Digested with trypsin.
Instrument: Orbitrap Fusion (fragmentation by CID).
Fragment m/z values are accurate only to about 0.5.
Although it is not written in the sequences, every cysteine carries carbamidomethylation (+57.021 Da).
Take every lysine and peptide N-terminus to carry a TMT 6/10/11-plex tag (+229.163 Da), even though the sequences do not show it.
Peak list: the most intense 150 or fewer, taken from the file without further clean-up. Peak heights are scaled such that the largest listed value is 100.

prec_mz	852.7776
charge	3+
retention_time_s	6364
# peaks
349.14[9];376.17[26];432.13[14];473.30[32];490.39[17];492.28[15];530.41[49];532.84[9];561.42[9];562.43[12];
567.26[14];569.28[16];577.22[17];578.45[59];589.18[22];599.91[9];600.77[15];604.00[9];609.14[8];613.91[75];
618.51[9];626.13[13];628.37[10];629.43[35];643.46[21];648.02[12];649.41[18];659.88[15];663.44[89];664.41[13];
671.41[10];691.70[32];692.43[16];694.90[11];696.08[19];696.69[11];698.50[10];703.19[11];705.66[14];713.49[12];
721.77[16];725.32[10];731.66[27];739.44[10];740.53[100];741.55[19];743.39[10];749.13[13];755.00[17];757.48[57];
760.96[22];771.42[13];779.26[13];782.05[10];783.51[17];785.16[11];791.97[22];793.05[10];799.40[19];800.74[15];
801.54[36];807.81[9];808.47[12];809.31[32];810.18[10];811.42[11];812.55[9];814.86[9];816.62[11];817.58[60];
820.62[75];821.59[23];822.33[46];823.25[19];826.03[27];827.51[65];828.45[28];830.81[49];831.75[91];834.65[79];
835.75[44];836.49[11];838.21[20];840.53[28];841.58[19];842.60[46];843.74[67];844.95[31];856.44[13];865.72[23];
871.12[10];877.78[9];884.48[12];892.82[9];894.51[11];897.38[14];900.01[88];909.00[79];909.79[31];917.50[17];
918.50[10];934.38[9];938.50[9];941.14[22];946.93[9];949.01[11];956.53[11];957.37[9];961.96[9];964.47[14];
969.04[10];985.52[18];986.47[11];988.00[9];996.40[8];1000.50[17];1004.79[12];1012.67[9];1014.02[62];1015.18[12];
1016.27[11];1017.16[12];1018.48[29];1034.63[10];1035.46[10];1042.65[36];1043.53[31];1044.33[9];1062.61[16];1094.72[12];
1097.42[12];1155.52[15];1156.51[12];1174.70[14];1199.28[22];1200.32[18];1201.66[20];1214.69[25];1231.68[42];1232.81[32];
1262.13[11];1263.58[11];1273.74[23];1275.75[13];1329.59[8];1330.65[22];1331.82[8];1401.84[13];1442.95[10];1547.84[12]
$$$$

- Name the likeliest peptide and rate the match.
  SCPETLTHAVGMSESPIGPK
Confidence: confident, 99%

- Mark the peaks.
  * 740.53 = y5
* 663.44 = b10^2
* 900.01 = b15-H2O^2
* 909.00 = b15^2
* 613.91 = b9^2
* 820.62 = y14^2
* 827.51 = y6
* 1014.02 = b17^2
* 578.45 = b8^2
* 757.48 = b12^2
* 530.41 = y3
* 1231.68 = y10
* 1042.65 = b18^2
* 473.30 = y2
* 691.70 = b11^2
* 1232.81 = y10 13C
* 1018.48 = b7
* 828.45 = y6 13C
* 865.72 = b14^2
* 1330.65 = y11
* 643.46 = y4
* 741.55 = y5 13C
* 1000.50 = b7-H2O
* 917.50 = b6
* 1155.52 = b8
* 1174.70 = y9
* 1401.84 = y12
* 1156.51 = b8 13C
* 956.53 = y7
* 918.50 = b6 13C
* 1331.82 = y11 13C

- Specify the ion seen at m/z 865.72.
  m/z 865.72, ion b14^2, the first 14 residues (SCPETLTHAVGMSE), charge 2+.